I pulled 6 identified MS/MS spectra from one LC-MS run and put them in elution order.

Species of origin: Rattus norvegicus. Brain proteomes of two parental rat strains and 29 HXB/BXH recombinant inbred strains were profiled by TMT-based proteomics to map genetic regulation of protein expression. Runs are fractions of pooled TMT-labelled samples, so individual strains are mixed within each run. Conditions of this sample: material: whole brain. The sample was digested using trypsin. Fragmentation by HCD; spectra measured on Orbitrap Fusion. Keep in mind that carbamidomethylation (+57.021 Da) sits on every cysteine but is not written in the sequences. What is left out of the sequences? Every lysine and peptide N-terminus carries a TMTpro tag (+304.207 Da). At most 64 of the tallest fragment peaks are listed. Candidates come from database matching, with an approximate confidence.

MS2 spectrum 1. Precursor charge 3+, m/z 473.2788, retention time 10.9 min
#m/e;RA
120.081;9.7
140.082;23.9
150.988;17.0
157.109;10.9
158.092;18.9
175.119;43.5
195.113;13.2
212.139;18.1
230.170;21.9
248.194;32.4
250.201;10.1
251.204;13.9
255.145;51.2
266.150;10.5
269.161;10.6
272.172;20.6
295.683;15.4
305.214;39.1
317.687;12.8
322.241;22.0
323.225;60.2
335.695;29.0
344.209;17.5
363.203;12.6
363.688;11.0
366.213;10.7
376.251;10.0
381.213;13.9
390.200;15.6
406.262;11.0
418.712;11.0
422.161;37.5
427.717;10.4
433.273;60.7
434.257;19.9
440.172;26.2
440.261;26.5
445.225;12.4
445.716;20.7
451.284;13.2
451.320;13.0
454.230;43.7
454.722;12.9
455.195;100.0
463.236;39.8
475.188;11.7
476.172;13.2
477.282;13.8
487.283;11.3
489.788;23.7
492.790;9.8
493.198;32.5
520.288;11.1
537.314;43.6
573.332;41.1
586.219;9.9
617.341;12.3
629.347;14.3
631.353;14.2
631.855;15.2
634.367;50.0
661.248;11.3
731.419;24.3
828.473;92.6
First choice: ERPPPPPAPR
Certainty: 99%
Not ruled out: none found
Elemental formula: C58[13C]7H105N17[15N]2O16
Bond coverage: 8 of 9
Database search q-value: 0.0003
Organism: Rattus norvegicus
Assigned peaks: {"y8": 828.473, "y2-NH3": 255.145, "y6": 634.367, "y5": 537.314, "y1": 175.119, "b2-NH3": 573.332, "intact tag": 305.214, "b3-NH3 2+": 335.695, "y4": 440.261, "y7": 731.419, "b6 2+": 489.788, "y2": 272.172, "b1": 434.257, "y1-NH3": 158.092, "b3 2+": 344.209, "b2 2+": 295.683, "y6 2+": 317.687, "int. PPPA": 363.203, "y6-NH3": 617.341, "y5-NH3": 520.288, "a1": 406.262, "y1-H2O": 157.109, "y7 2+": 366.213, "y5 2+": 269.161, "int. PPA": 266.150, "y9 2+": 492.790}

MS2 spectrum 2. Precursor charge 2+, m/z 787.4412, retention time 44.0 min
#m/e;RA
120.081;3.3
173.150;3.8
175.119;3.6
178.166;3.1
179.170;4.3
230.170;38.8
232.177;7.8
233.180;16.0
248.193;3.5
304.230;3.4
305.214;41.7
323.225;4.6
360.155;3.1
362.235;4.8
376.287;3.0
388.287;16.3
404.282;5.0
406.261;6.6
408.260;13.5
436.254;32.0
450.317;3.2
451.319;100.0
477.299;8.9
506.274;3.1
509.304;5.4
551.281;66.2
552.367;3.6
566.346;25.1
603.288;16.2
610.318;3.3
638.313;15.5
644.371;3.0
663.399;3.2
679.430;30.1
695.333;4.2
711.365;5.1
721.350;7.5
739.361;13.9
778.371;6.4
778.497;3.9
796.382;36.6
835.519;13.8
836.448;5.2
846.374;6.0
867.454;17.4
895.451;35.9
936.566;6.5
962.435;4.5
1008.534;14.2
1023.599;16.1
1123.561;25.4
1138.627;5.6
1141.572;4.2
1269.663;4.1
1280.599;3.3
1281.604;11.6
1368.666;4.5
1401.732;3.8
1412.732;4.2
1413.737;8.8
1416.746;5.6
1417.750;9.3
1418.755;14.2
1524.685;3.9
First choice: MDSTGVLDK
Certainty: 99%
Not ruled out: none found
Elemental formula: C55[13C]14H118N12[15N]4O22S
Bond coverage: 8 of 8
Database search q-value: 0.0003
Organism: Rattus norvegicus
Assigned peaks: {"y1": 451.319, "b2": 551.281, "intact tag": 305.214, "b5": 796.382, "b6": 895.451, "b1": 436.254, "y3": 679.430, "b8": 1123.561, "y2": 566.346, "a6": 867.454, "y7": 1023.599, "b3": 638.313, "b7": 1008.534, "b4": 739.361, "y5": 835.519, "a1": 408.260, "b4-H2O": 721.350, "y6": 936.566, "b5-H2O": 778.371, "y8": 1138.627, "a4": 711.365, "y4": 778.497, "a3": 610.318}

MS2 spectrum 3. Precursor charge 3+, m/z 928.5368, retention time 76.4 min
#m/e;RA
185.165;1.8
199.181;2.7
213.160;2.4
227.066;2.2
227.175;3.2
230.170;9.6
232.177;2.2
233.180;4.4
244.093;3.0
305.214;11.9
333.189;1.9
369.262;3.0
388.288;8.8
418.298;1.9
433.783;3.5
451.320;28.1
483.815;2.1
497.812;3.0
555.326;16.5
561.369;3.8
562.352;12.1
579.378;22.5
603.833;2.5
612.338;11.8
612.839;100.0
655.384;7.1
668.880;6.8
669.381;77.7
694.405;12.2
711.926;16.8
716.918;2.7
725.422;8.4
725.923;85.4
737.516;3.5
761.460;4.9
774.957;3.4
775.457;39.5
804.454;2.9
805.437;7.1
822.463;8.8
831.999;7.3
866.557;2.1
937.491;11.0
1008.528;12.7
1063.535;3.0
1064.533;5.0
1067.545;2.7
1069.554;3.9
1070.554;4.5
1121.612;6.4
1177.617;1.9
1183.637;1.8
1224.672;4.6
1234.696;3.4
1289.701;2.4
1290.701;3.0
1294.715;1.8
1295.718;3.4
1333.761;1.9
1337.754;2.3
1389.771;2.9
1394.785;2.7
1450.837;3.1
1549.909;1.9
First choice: KEQDDLLVLLADQDQK
Certainty: 99%
Not ruled out: none found
Elemental formula: C104[13C]21H210N24[15N]6O39
Bond coverage: 15 of 15
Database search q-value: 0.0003
Organism: Rattus norvegicus
Assigned peaks: {"b5 2+": 612.839, "b7 2+": 725.923, "b6 2+": 669.381, "b8 2+": 775.457, "y1": 451.320, "y2": 579.378, "b4 2+": 555.326, "y6": 1008.528, "y3": 694.405, "y2-NH3": 562.352, "intact tag": 305.214, "y5": 937.491, "y4": 822.463, "b9 2+": 831.999, "y4-NH3": 805.437, "y7": 1121.612, "b5": 1224.672, "y2-H2O": 561.369, "b1": 737.516, "b2 2+": 433.783, "y8": 1234.696, "int. LL": 227.175, "b7": 1450.837, "b3 2+": 497.812, "b1 2+": 369.262, "int. QD": 244.093, "y4-H2O": 804.454, "b7-H2O 2+": 716.918, "int. LL-CO": 199.181, "b5-H2O 2+": 603.833, "int. LV": 213.160, "b6": 1337.754, "b2": 866.557, "y9": 1333.761, "b8": 1549.909, "int. LV-CO": 185.165}

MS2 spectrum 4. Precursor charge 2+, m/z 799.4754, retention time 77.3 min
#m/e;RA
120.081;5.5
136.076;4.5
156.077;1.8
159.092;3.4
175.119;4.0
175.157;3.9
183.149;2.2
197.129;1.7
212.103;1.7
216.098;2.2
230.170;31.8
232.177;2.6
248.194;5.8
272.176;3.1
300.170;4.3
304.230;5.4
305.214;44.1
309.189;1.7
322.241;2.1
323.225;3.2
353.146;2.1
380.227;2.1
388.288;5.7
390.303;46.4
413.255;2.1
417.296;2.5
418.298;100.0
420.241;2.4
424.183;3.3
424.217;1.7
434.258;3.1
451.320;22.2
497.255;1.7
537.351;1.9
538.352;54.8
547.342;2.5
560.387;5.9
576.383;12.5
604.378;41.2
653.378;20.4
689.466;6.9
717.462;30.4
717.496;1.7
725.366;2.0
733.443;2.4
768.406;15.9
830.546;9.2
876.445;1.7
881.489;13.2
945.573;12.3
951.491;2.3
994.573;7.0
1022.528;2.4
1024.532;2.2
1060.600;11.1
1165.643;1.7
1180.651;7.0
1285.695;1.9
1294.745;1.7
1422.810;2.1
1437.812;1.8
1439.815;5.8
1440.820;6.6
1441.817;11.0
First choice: LWLLDDSK
Certainty: 99%
Not ruled out: none found
Elemental formula: C62[13C]14H122N12[15N]4O20
Bond coverage: 7 of 7
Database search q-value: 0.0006
Assigned peaks: {"b1": 418.298, "y2": 538.352, "a1": 390.303, "intact tag": 305.214, "b2": 604.378, "b3": 717.462, "y1": 451.320, "y3": 653.378, "y4": 768.406, "y5": 881.489, "a2": 576.383, "b5": 945.573, "b6": 1060.600, "b4": 830.546, "y6": 994.573, "y7": 1180.651, "a3": 689.466, "int. WL": 300.170, "Imm-W": 159.092, "int. WL-CO": 272.176, "int. WLL": 413.255}

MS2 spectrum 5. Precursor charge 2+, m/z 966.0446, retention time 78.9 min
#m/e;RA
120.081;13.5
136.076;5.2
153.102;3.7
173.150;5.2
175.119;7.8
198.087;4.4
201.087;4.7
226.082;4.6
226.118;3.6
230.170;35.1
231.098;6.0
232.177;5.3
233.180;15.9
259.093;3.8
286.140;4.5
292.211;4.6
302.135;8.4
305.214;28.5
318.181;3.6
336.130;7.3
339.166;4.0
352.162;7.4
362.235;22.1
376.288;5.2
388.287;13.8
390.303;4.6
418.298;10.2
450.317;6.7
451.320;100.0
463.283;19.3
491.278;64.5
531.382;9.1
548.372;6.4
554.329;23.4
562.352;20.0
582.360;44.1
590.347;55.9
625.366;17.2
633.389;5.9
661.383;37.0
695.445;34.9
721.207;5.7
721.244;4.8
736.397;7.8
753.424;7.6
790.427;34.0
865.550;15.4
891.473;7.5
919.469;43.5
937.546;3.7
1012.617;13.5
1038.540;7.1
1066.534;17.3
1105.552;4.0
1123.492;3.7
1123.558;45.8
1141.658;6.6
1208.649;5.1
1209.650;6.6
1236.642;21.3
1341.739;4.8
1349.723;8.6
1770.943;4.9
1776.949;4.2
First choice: GEVAEEFGIIMK
Certainty: 99%
Not ruled out: none found
Elemental formula: C75[13C]14H145N15[15N]4O25S
Bond coverage: 11 of 11
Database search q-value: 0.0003
Organism: Rattus norvegicus
Assigned peaks: {"y1": 451.320, "b2": 491.278, "b3": 590.347, "b8": 1123.558, "y2": 582.360, "b6": 919.469, "b4": 661.383, "y3": 695.445, "b5": 790.427, "intact tag": 305.214, "b1": 362.235, "b9": 1236.642, "a3": 562.352, "a2": 463.283, "b7": 1066.534, "y5": 865.550, "Imm-F": 120.081, "y6": 1012.617, "b10": 1349.723, "a6": 891.473, "a7": 1038.540, "a9 M+1": 1209.650, "y7": 1141.658, "int. EE-CO": 231.098, "a4": 633.389, "a9": 1208.649, "y9": 1341.739, "int. AE": 201.087, "b8-H2O": 1105.552, "int. EE": 259.093, "int. FGI": 318.181}

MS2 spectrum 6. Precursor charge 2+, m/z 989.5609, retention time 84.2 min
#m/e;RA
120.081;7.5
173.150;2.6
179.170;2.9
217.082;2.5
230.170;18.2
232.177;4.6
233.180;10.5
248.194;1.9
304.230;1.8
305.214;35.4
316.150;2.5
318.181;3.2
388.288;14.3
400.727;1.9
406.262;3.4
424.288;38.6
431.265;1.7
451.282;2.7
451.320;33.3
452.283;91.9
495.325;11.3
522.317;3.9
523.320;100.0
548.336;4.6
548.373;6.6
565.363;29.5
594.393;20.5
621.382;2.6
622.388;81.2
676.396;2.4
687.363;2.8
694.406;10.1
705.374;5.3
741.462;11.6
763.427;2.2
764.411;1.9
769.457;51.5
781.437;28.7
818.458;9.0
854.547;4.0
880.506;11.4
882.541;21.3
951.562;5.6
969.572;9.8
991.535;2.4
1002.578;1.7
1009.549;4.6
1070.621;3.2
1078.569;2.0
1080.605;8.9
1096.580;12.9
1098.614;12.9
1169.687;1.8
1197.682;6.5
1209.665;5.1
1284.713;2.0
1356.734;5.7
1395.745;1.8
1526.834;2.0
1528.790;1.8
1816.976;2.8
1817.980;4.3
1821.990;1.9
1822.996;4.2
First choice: FAVFLSEVSENK
Certainty: 99%
Not ruled out: none found
Elemental formula: C79[13C]14H146N16[15N]4O26
Bond coverage: 11 of 11
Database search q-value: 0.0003
Assigned peaks: {"b2": 523.320, "b1": 452.283, "b3": 622.388, "b4": 769.457, "a1": 424.288, "intact tag": 305.214, "y1": 451.320, "y2": 565.363, "y4": 781.437, "b5": 882.541, "a3": 594.393, "y7": 1096.580, "b7": 1098.614, "a4": 741.462, "y5": 880.506, "a2": 495.325, "y3": 694.406, "b6": 969.572, "b7-H2O": 1080.605, "Imm-F": 120.081, "b8": 1197.682, "y9": 1356.734, "b6-H2O": 951.562, "y8": 1209.665, "y6": 1009.549, "y2-NH3": 548.336, "a5": 854.547, "int. AVF": 318.181, "a7": 1070.621, "int. SE": 217.082, "int. SEV": 316.150, "y6-H2O": 991.535, "y3-H2O": 676.396, "y4-H2O": 763.427, "y7-H2O": 1078.569, "b9": 1284.713, "y11": 1526.834, "y4-NH3": 764.411, "a8": 1169.687, "b10-H2O": 1395.745, "int. AVFL": 431.265}